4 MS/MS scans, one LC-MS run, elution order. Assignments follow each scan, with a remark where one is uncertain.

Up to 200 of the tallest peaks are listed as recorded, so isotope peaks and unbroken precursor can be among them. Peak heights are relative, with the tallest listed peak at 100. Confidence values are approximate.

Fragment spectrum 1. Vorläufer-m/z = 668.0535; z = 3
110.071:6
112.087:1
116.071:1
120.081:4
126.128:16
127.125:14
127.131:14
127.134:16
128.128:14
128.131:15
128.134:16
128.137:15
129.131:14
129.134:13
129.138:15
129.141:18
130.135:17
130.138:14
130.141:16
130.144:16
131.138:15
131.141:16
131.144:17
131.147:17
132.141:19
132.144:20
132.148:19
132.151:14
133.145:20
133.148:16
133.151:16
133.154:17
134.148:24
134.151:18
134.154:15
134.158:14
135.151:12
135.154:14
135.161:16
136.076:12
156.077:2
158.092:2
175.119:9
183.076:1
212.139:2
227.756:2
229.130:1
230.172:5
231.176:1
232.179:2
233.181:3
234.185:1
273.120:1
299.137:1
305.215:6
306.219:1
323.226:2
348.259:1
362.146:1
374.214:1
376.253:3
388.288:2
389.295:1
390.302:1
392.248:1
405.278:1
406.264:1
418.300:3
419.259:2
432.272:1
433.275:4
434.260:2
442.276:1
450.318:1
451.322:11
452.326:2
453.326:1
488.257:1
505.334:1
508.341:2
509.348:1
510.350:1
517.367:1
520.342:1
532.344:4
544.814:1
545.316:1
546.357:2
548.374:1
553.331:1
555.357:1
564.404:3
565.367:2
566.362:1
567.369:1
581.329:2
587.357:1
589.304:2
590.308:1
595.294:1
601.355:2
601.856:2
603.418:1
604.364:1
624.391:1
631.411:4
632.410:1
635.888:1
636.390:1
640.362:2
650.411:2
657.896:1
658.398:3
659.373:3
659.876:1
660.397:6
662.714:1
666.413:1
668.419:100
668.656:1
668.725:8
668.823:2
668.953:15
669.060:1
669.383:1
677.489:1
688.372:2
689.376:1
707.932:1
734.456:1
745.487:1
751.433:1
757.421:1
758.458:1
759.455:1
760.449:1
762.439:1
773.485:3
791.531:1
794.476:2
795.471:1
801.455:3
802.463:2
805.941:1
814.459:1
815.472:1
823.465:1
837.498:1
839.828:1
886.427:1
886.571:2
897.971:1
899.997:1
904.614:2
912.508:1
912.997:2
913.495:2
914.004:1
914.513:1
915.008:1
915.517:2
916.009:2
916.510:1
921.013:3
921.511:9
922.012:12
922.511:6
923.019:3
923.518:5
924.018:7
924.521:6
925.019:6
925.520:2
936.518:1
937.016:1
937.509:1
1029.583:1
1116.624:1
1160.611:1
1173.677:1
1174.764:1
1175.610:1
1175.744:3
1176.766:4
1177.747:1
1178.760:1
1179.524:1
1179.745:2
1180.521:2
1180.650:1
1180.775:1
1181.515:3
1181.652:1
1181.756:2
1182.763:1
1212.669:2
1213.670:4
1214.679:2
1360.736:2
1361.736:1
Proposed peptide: [TMTpro]-APR[Methyl]FPSNIIVTNGAAR
Confidence: less likely, 35%
Labelled peaks:
175.119 y1
374.214 y4
488.257 y5
589.304 y6
688.372 y7
801.455 y8
1212.669 y12
376.253 b1
544.814 b7++
601.355 b8++
657.896 b9++
158.092 y1-NH3
229.130 y2-NH3
348.259 a1
112.087 imm. R-NH3
120.081 imm. F
305.215 whole tag
126.128 tag reporter
127.125 tag reporter
127.131 tag reporter
127.134 tag reporter
128.128 tag reporter
128.131 tag reporter
128.134 tag reporter
128.137 tag reporter
129.131 tag reporter
129.134 tag reporter
129.138 tag reporter
129.141 tag reporter
130.135 tag reporter
130.138 tag reporter
130.141 tag reporter
130.144 tag reporter
131.138 tag reporter
131.141 tag reporter
131.144 tag reporter
131.147 tag reporter
132.141 tag reporter
132.144 tag reporter
132.148 tag reporter
132.151 tag reporter
133.145 tag reporter
133.148 tag reporter
133.151 tag reporter
133.154 tag reporter
134.148 tag reporter
134.151 tag reporter
134.154 tag reporter
134.158 tag reporter
135.151 tag reporter
135.154 tag reporter
135.161 tag reporter
306.219 whole tag isotope
545.316 b7++ isotope
590.308 y6 isotope
601.856 b8++ isotope
689.376 y7 isotope
802.463 y8 isotope

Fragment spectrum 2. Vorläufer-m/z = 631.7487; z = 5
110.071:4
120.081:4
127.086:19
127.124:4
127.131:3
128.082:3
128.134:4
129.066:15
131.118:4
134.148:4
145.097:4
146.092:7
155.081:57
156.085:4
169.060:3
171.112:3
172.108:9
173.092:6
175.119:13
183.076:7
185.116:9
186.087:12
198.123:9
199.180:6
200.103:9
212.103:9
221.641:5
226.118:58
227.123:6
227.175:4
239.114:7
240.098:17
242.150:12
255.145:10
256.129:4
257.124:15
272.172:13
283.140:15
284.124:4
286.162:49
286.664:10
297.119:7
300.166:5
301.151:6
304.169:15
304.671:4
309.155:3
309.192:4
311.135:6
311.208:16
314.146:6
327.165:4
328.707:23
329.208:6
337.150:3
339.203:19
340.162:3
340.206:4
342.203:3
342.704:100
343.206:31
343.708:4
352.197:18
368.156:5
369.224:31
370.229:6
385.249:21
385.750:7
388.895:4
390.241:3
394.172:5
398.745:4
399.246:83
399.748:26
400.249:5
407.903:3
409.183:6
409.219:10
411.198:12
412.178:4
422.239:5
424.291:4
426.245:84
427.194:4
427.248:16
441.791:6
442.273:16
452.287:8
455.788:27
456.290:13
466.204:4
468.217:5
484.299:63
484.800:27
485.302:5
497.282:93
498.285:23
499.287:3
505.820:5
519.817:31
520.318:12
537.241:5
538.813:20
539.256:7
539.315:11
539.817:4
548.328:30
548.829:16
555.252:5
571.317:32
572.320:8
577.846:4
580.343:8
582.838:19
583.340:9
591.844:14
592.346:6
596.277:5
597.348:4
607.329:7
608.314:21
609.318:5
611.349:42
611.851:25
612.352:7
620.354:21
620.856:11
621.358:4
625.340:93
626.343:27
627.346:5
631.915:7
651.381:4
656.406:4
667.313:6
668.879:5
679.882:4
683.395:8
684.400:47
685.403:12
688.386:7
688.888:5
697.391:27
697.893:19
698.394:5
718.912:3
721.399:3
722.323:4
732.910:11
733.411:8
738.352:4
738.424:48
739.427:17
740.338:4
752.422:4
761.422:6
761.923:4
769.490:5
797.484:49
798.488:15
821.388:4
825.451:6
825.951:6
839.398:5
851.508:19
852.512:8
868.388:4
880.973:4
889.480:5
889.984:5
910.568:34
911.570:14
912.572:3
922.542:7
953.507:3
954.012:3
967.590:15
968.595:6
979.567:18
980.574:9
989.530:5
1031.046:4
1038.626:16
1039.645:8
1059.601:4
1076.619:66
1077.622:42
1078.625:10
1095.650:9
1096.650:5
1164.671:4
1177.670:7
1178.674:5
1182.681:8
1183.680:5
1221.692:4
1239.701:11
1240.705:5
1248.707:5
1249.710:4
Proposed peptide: [TMTpro]-HELLLGAGSGPGAGQQQATPGALLQAGPPR with an M+1 precursor
Confidence: almost certain, 98%
Labelled peaks:
175.119 y1
272.172 y2
369.224 y3
185.116 y3++
426.245 y4
497.282 y5
625.340 y6
738.424 y7
851.508 y8
922.542 y9
979.567 y10
1076.619 y11
538.813 y11++
1177.670 y12
1248.707 y13
880.973 y18++
442.273 b1
221.641 b1++
571.317 b2
286.162 b2++
684.400 b3
342.704 b3++
797.484 b4
399.246 b4++
910.568 b5
455.788 b5++
967.590 b6
484.299 b6++
1038.626 b7
519.817 b7++
1095.650 b8
548.328 b8++
1182.681 b9
591.844 b9++
1239.701 b10
620.354 b10++
668.879 b11++
697.391 b12++
732.910 b13++
761.422 b14++
825.451 b15++
889.480 b16++
953.507 b17++
255.145 y2-NH3
352.197 y3-NH3
409.219 y4-NH3
608.314 y6-NH3
721.399 y7-NH3
1059.601 y11-NH3
679.882 y14-H2O++
390.241 b4-H2O++
1164.671 b9-H2O
582.838 b9-H2O++
1221.692 b10-H2O
611.349 b10-H2O++
688.386 b12-H2O++
752.422 b14-H2O++
1031.046 b19-NH3++
656.406 a3
769.490 a4
127.086 internal-GP-CO
129.066 internal-GA
145.097 internal-AT-CO
155.081 internal-GP
171.112 internal-LG
172.108 internal-QA-CO
173.092 internal-AT
186.087 internal-GQ
199.180 internal-LL-CO
200.103 internal-QA
212.103 internal-GPG
226.118 internal-PGA
227.175 internal-LL
242.150 internal-LQ
256.129 internal-TPG
257.124 internal-QQ
283.140 internal-GPGA
301.151 internal-QAT
314.146 internal-GQQ
327.165 internal-ATPG
339.203 internal-PGAL
411.198 internal-PGAGQ
452.287 internal-PGALL
539.256 internal-PGAGQQ
580.343 internal-PGALLQ
110.071 imm. H
127.124 tag reporter
127.131 tag reporter
128.134 tag reporter
134.148 tag reporter
156.085 internal-GP isotope
227.123 internal-PGA isotope
286.664 b2++ isotope
340.206 internal-PGAL isotope
343.206 b3++ isotope
343.708 b3++ 2nd isotope
370.229 y3 isotope
399.748 b4++ isotope
400.249 b4++ 2nd isotope
427.248 y4 isotope
456.290 b5++ isotope
484.800 b6++ isotope
485.302 b6++ 2nd isotope
498.285 y5 isotope
499.287 y5 2nd isotope
520.318 b7++ isotope
539.315 y11++ isotope
539.817 y11++ 2nd isotope
548.829 b8++ isotope
572.320 b2 isotope
583.340 b9-H2O++ isotope
592.346 b9++ isotope
609.318 y6-NH3 isotope
611.851 b10-H2O++ isotope
612.352 b10-H2O++ 2nd isotope
620.856 b10++ isotope
621.358 b10++ 2nd isotope
626.343 y6 isotope
627.346 y6 2nd isotope
685.403 b3 isotope
688.888 b12-H2O++ isotope
697.893 b12++ isotope
698.394 b12++ 2nd isotope
733.411 b13++ isotope
739.427 y7 isotope
761.923 b14++ isotope
798.488 b4 isotope
825.951 b15++ isotope
852.512 y8 isotope
889.984 b16++ isotope
911.570 b5 isotope
912.572 b5 2nd isotope
954.012 b17++ isotope
968.595 b6 isotope
980.574 y10 isotope
1077.622 y11 isotope
1078.625 y11 2nd isotope
1096.650 b8 isotope
1178.674 y12 isotope
1183.680 b9 isotope
1240.705 b10 isotope
1249.710 y13 isotope

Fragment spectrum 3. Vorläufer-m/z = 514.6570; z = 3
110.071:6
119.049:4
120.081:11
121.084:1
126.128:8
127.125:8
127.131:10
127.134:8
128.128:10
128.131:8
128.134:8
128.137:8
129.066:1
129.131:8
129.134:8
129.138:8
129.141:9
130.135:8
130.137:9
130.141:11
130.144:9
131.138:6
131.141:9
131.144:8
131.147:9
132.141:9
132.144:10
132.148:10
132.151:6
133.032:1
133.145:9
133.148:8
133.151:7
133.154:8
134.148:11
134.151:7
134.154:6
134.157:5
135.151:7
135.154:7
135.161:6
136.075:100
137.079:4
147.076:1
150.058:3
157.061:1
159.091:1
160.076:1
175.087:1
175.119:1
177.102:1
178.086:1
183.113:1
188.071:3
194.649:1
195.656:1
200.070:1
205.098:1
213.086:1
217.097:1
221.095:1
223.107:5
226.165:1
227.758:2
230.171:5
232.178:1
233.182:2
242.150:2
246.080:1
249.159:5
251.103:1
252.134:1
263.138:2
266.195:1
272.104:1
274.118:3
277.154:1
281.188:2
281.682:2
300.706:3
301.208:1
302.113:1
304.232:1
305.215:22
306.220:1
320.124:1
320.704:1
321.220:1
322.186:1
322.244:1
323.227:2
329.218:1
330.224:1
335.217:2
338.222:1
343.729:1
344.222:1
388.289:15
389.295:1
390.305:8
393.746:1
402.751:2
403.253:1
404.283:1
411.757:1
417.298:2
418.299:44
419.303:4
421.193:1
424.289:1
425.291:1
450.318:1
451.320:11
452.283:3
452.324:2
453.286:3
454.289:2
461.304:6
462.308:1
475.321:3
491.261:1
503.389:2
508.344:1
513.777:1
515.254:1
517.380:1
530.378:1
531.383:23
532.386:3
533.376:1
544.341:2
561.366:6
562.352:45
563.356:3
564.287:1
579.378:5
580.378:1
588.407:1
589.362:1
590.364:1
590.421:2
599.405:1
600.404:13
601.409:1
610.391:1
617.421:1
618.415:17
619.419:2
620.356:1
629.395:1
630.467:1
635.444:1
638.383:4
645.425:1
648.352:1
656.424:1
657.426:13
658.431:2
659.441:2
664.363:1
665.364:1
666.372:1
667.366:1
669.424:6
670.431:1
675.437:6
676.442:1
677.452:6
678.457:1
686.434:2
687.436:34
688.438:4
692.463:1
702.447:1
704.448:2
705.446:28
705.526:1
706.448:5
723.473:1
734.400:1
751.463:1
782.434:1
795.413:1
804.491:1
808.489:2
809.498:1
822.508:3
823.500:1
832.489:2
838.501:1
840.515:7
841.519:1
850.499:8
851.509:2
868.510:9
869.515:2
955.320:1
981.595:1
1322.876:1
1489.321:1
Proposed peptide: no peptide assigned

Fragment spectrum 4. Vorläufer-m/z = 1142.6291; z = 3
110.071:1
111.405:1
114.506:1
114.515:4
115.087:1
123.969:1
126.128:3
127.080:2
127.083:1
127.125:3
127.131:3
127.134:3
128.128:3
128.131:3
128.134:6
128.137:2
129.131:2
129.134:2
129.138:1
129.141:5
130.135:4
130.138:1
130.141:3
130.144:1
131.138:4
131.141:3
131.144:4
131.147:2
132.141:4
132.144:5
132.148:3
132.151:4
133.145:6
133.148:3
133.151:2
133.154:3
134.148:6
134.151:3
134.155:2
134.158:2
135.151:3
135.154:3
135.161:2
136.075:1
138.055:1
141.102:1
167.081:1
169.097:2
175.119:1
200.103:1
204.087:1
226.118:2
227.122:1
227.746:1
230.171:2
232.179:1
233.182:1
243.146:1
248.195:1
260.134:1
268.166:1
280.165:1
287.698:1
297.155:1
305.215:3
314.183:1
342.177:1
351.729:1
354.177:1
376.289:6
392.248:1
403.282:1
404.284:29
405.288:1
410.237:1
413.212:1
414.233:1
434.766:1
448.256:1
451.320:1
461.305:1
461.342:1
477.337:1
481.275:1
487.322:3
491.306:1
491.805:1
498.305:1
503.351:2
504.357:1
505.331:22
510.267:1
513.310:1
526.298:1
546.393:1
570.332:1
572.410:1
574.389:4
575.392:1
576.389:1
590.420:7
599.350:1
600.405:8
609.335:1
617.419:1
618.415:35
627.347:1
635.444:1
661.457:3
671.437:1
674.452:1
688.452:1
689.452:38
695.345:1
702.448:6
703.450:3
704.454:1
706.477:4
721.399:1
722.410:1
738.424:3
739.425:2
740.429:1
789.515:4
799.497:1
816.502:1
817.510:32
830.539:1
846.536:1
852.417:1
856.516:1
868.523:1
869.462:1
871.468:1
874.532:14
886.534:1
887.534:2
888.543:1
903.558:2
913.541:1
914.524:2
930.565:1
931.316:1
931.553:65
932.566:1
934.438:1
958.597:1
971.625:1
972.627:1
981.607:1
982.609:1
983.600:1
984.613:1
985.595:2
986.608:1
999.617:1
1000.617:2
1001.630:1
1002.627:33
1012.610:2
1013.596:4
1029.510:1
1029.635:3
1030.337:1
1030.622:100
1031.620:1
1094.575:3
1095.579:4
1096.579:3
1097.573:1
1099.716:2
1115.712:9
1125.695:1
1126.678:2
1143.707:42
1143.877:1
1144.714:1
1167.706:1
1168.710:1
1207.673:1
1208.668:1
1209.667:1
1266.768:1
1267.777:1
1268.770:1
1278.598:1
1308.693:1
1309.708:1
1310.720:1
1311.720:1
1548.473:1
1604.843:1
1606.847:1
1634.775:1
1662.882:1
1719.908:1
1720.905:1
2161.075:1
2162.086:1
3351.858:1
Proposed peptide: [TMTpro]-VVAQPSLPAVPQQSGGPAQTLPQMPAGPQIR with an M+1 precursor
Confidence: highly likely, 85%
Labelled peaks:
175.119 y1
513.310 y4
570.332 y5
738.424 y7
869.462 y8
1094.575 y10
1207.673 y11
404.284 b1
503.351 b2
574.389 b3
702.448 b4
799.497 b5
886.534 b6
999.617 b7
1167.706 b9
1266.768 b10
721.399 y7-NH3
868.523 b6-H2O
981.607 b7-H2O
376.289 a1
546.393 a3
674.452 a4
971.625 a7
305.215 whole tag
126.128 tag reporter
127.125 tag reporter
127.131 tag reporter
127.134 tag reporter
128.128 tag reporter
128.131 tag reporter
128.134 tag reporter
128.137 tag reporter
129.131 tag reporter
129.134 tag reporter
129.138 tag reporter
129.141 tag reporter
130.135 tag reporter
130.138 tag reporter
130.141 tag reporter
130.144 tag reporter
131.138 tag reporter
131.141 tag reporter
131.144 tag reporter
131.147 tag reporter
132.141 tag reporter
132.144 tag reporter
132.148 tag reporter
132.151 tag reporter
133.145 tag reporter
133.148 tag reporter
133.151 tag reporter
133.154 tag reporter
134.148 tag reporter
134.151 tag reporter
134.155 tag reporter
134.158 tag reporter
135.151 tag reporter
135.154 tag reporter
135.161 tag reporter
405.288 b1 isotope
504.357 b2 isotope
575.392 b3 isotope
703.450 b4 isotope
704.454 b4 2nd isotope
739.425 y7 isotope
740.429 y7 2nd isotope
887.534 b6 isotope
888.543 b6 2nd isotope
972.627 a7 isotope
982.609 b7-H2O isotope
1000.617 b7 isotope
1095.579 y10 isotope
1096.579 y10 2nd isotope
1168.710 b9 isotope
1208.668 y11 isotope
1209.667 y11 2nd isotope
1267.777 b10 isotope
1268.770 b10 2nd isotope

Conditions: In terms of species, the sample is from Homo sapiens. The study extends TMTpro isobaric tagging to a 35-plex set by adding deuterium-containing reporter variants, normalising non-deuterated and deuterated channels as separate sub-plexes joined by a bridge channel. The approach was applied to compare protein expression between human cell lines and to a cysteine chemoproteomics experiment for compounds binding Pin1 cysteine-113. Sample conditions: material: cells. Proteolysis: trypsin. Fragmentation was done with HCD.